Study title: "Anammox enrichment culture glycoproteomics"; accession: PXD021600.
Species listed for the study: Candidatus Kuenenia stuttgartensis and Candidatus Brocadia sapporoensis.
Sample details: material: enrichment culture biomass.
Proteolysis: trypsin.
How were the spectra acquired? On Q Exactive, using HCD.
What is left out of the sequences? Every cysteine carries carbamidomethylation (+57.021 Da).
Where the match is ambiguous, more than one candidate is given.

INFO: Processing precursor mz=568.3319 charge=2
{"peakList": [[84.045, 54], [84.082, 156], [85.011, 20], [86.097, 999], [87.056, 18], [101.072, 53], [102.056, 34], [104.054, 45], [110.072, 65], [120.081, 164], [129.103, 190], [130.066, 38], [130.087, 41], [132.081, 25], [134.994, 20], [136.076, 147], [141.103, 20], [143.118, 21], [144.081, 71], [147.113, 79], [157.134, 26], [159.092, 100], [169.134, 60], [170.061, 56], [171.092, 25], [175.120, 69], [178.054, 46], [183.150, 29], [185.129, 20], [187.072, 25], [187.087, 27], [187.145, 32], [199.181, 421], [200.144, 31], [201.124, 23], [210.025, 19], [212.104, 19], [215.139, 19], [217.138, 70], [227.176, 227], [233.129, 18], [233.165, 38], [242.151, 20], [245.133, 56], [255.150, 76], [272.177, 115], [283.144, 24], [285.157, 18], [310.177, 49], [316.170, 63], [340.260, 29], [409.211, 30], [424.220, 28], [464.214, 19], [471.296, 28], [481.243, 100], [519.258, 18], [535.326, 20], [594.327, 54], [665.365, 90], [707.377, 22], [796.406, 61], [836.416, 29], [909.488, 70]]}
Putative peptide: IILMAIGNYK
Match probability: 99%
Chemical formula: C53H90N12O13S; Calculated monoisotopic mass: 1134.6471 Da; Bond coverage: 8 of 9; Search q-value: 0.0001; Source protein: Carbon monoxide dehydrogenase (acsA, Q1PYY8); Residues: 376-385; Species: Kuenenia stuttgartiensis; Neutral mass: 1134.649 Da
Fragment matches: 147.113 (y1); 310.177 (y2); 424.220 (y3); 481.243 (y4); 594.327 (y5); 665.365 (y6); 796.406 (y7); 909.488 (y8); 227.176 (b2); 340.260 (b3); 129.103 (y1-H2O); 130.087 (y1-NH3); 464.214 (y4-NH3); 199.181 (a2); 157.134 (int AI-CO); 185.129 (int AI); 217.138 (int LM-CO); 242.151 (int AIG); 245.133 (int LM); 285.157 (int IGN); 316.170 (int LMA); 84.082 (imm K-NH3); 86.097 (imm L/I); 87.056 (imm N); 104.054 (imm M); 136.076 (imm Y)